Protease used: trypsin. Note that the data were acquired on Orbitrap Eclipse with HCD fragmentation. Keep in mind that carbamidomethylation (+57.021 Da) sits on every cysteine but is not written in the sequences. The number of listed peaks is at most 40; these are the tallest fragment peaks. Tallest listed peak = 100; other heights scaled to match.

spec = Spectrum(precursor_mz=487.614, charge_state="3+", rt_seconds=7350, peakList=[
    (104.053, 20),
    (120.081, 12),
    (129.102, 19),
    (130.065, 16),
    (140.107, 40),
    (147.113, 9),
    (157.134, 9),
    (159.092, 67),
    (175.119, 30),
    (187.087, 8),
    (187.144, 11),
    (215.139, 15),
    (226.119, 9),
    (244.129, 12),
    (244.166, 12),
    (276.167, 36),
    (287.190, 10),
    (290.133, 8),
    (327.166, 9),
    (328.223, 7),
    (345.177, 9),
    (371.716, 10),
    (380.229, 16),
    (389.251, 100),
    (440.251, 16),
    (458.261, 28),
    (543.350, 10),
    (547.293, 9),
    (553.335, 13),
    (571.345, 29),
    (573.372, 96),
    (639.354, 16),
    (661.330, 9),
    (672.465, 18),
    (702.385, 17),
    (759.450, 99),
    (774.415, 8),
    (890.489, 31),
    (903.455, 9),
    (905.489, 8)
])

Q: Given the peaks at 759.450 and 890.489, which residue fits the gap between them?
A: They sit 131.039 apart, and that matches methionine (M) (residue mass 131.040).

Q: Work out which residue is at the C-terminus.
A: It is arginine (R).

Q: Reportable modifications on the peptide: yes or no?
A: Yes. Mods: propionylation on K8.

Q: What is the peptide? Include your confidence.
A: DKTIIMWK[+56.0262]LTR 0.90

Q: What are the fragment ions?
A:
  175.12 y1
  276.17 y2
  389.25 y3
  573.37 y4
  287.19 y4 2+
  759.45 y5
  380.23 y5 2+
  890.49 y6
  244.13 b2
  345.18 b3
  458.26 b4
  571.35 b5
  702.39 b6
  371.72 y5-NH3 2+
  226.12 b2-H2O
  327.17 b3-H2O
  440.25 b4-H2O
  553.34 b5-H2O
  543.35 a5
  187.14 int. TI-CO
  215.14 int. TI
  328.22 int. TII
  104.05 Imm-M
  159.09 Imm-W

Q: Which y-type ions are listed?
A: y1, y2, y3, y4, y5 and y6.

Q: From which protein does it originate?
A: Small ribosomal subunit protein RACK1 (RACK1, P63244, Homo sapiens), residues 37 to 47.

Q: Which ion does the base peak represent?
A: The ion at m/z 389.251 is y3, corresponding to the last 3 residues (LTR), charge 1+.

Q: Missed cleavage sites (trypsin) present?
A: The enzyme failed to cut after K2, giving a count of 1.